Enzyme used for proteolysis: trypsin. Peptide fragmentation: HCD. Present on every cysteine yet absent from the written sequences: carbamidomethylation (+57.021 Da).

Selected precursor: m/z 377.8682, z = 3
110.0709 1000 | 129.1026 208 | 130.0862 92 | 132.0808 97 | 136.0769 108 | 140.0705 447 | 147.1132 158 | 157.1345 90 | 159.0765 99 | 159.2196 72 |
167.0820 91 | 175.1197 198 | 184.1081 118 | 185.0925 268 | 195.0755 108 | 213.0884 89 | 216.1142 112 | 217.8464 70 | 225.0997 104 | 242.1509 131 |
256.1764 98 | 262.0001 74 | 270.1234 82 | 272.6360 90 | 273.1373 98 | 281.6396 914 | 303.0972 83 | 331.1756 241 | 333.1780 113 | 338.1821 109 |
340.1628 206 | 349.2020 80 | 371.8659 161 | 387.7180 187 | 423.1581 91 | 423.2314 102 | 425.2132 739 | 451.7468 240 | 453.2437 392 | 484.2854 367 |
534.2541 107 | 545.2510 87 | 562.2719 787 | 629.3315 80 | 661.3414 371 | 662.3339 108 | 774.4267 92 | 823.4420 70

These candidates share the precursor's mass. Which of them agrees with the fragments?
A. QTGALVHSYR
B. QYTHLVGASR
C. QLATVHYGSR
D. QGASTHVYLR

A, peptide QTGALVHSYR.

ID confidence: confident
Explained peaks: 175.1197 y1, 338.1821 y2, 425.2132 y3, 562.2719 y4, 281.6396 y4 2+, 661.3414 y5, 331.1756 y5 2+, 774.4267 y6, 387.7180 y6 2+, 423.2314 y7 2+, 451.7468 y8 2+, 545.2510 y4-NH3, 272.6360 y4-H2O 2+, 213.0884 b2-NH3, 340.1628 b4-H2O, 453.2437 b5-H2O, 371.8659 prec-H2O 3+, 159.0765 internal TG, 225.0997 internal HS, 242.1509 internal GAL, 110.0709 H immonium, 136.0769 Y immonium